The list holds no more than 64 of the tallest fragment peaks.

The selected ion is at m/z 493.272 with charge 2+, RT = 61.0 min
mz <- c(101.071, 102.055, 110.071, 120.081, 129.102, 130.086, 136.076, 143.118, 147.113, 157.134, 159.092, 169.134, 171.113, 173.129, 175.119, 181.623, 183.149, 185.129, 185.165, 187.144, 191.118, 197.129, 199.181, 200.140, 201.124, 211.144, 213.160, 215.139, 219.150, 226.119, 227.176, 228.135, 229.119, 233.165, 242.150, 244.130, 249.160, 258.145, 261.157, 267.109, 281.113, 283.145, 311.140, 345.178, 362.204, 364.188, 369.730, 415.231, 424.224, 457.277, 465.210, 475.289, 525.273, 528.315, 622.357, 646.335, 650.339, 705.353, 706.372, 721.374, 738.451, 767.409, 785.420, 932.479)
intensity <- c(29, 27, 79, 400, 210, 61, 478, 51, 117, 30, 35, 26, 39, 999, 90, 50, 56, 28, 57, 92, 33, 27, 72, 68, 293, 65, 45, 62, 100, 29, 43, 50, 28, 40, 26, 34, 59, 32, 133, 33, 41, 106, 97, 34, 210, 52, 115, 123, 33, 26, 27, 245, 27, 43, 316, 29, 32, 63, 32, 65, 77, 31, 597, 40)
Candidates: {"SLYFLTNK": "99%"}
Modifications: none
Formula: C47H72N10O13
Backbone bonds with an ion: 6 of 7
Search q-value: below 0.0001
Organism: Cricetulus griseus
Peak assignments:
173.13 a2+
785.42 y6+
136.08 imm(Y)
120.08 imm(F)
622.36 y5+
201.12 b2+
475.29 y4+
362.20 y3+
129.10 y1-H2O+
261.16 y2+
147.11 y1+
283.15 int YF-CO
311.14 int YF
187.14 int LT-CO
215.14 int LT
130.09 y1-NH3+
364.19 b3+
345.18 y3-NH3+
244.13 y2-NH3+
424.22 int LYF
767.41 y6-H2O+
197.13 int LT-H2O
525.27 int YFLT
457.28 y4-H2O+

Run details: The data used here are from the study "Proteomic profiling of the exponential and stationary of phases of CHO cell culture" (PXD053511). The material is from Cricetulus griseus. Sample details: strain: CHO-K1GS (non-antibody producing); material: cell pellet; medium: CD FortiCHO with 4 mM L-glutamine; treatment: cycloheximide before harvest; dose: 100 µg/ml for 5 min; time: 96 h (exponential phase). The digest was prepared with trypsin. Acquisition: HCD on Orbitrap Eclipse.